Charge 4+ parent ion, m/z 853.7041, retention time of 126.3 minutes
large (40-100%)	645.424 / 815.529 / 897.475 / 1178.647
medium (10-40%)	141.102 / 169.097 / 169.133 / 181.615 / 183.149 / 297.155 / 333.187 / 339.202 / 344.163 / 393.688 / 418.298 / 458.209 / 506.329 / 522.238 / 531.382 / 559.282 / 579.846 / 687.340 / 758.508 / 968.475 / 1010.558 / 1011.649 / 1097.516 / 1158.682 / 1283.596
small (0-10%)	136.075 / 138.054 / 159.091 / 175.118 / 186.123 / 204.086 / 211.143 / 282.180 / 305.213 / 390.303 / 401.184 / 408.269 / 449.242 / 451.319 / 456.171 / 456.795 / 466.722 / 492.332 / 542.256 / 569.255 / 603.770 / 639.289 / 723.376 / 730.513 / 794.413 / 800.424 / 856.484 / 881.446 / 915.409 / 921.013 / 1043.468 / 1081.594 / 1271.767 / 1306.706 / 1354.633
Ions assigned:
int(PA-CO): 141.102
int(PA): 169.097
y1+: 175.118
int(LP-CO): 183.149
int(LP): 211.143
int(PAL): 282.180
int(QPA): 297.155
whole tag: 305.213
y3+: 333.187
int(PIQ): 339.202
int(PVM(ox)): 344.163
a1+: 390.303
int(GPVM(ox)): 401.184
b1+: 418.298
y8++: 449.242
b2+: 531.382
y5-NH3+: 542.256
y5+: 559.282
b3+: 645.424
y6+: 687.340
a4+: 730.513
b4+: 758.508
y7+: 800.424
b5+: 815.529
y8+: 897.475
y9+: 1010.558
b7+: 1011.649
y10+: 1081.594
b8+: 1158.682
y11+: 1178.647
b9+: 1271.767
y12+: 1306.706
Call: (tmtpro)-IINLGPVM(ox)LIS(ph)EEQPAQPALPIQPEGTR
Match probability: 0.99
Mods: a TMTpro tag on the N-terminus, oxidation on M8 and phosphorylation on S11
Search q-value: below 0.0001
Residues the ladder does not order: P6-V7, I10-A16, P24-E25, G26-T27

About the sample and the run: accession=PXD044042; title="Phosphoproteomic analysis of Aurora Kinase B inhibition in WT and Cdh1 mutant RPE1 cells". Organism(s): Homo sapiens. The sample: strain: RPE1; material: cells; tmt mix: wild type and Cdh1 mutant, barasertib and untreated. Enzyme used for proteolysis: trypsin. Run on Orbitrap Eclipse, fragmented with HCD.